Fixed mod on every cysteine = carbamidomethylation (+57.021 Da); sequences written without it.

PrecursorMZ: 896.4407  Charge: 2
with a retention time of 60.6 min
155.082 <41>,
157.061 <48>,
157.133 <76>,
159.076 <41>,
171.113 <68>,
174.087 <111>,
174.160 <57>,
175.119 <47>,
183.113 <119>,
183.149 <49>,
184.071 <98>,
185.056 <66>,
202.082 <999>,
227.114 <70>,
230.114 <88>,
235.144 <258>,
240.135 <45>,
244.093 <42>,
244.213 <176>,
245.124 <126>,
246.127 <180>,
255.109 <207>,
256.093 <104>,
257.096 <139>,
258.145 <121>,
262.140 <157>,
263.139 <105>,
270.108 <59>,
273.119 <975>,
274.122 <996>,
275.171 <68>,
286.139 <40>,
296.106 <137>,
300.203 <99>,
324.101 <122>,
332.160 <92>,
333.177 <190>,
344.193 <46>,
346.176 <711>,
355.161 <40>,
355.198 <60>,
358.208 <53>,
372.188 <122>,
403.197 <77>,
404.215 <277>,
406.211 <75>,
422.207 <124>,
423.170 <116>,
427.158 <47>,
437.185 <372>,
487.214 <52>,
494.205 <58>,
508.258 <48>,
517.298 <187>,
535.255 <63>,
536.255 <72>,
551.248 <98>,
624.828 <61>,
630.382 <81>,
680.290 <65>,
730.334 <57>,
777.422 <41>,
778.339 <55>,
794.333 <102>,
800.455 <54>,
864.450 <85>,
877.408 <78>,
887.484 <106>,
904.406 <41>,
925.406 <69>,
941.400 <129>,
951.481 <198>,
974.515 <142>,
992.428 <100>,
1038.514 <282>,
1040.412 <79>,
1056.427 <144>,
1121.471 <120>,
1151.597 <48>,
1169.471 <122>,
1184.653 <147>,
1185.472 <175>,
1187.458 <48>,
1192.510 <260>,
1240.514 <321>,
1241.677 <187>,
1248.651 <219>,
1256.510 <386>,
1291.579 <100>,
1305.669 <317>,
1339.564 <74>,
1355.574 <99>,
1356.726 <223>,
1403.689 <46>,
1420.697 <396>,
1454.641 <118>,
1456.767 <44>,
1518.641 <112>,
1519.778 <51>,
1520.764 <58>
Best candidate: NSAVDGPLSSSM[+15.9949]ILAADK (very high)
PTMs: oxidation on M12; Formula: C74H126N20O29S; Monoisotopic mass: 1790.8720 Da; Precursor mass error: -2.9 ppm; Intensity explained: 44%; Bonds covered: 15 of 17; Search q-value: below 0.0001; Protein: Ras GTPase activating protein, putative (EHI_035800, C4LY07); Species: Entamoeba histolytica; Residues whose order the peaks leave open: N1-S2, D17-K18
Explained peaks: 262.14 y2 | 333.18 y3 | 404.22 y4 | 517.30 y5 | 630.38 y6 | 777.42 y7 | 864.45 y8 | 951.48 y9 | 1038.51 y10 | 1151.60 y11 | 1248.65 y12 | 624.83 y12++ | 1305.67 y13 | 1420.70 y14 | 1519.78 y15 | 202.08 b2 | 273.12 b3 | 372.19 b4 | 487.21 b5 | 800.46 y8-CH4SO | 887.48 y9-CH4SO | 974.52 y10-CH4SO | 1184.65 y12-CH4SO | 1241.68 y13-CH4SO | 184.07 b2-H2O | 185.06 b2-NH3 | 255.11 b3-H2O | 256.09 b3-NH3 | 355.16 b4-NH3 | 174.09 a2 | 245.12 a3 | 344.19 a4 | 240.14 int(SAV-H2O) | 258.15 int(SAV) | 270.11 int(DGP) | 286.14 int(AVD) | 355.20 int(GPLS)
Probable co-eluting peptide: LCYVAEDFNEEM[+15.9949]QK, 2+, precursor 896.38. Ions: 274.12 b2 | 275.17 y2 | 422.21 y3 | 437.19 b3 | 536.26 b4 | 551.25 y4 | 680.29 y5 | 794.33 y6 | 941.40 y7 | 1056.43 y8 | 1185.47 y9 | 1256.51 y10 | 1355.57 y11 | 1518.64 y12

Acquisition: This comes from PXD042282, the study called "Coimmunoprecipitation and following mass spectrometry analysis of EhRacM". The sample is from Entamoeba histolytica HM-1:IMSS. Conditions of this sample: strain: HM-1:IMSS; material: trophozoites; genotype: empty vector (pEhEx-HA mock); treatment: DSP crosslinking; medium: BIS medium; extract: anti-HA co-immunoprecipitation eluate. The protease here was trypsin. Which instrument? Orbitrap Fusion Lumos.